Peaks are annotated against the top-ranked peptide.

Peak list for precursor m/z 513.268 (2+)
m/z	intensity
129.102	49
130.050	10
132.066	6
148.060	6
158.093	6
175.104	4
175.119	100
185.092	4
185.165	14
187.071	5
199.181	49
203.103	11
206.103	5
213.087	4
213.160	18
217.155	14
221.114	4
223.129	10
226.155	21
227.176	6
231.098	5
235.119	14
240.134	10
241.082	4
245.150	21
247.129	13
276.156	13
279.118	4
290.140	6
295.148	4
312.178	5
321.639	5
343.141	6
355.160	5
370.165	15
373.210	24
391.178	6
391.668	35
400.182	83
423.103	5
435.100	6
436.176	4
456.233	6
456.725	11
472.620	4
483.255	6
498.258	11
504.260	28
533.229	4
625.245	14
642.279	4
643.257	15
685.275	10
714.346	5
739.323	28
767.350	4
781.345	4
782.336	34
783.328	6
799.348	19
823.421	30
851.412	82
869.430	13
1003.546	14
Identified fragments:
175.12  y1
312.18  y2
498.26  y3
869.43  y6
400.18  b3
714.35  b5
851.41  b6
158.09  y1-NH3
295.15  y2-NH3
129.10  a1
823.42  a6
504.26  p-H2O^2
Interpretation: [Carbamidomethyl]-VENKWHR - highly likely
Molecular formula: C45H68N16O12
Bond coverage: 5 of 6
Neutral mass: 1024.521 Da

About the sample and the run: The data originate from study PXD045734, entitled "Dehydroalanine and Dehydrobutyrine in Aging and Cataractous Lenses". The analysed material came from Homo sapiens. Sample conditions: material: lens fiber cells; extract: urea-insoluble fraction. The proteins had been digested by trypsin. Instrument: Q Exactive; fragmentation: HCD.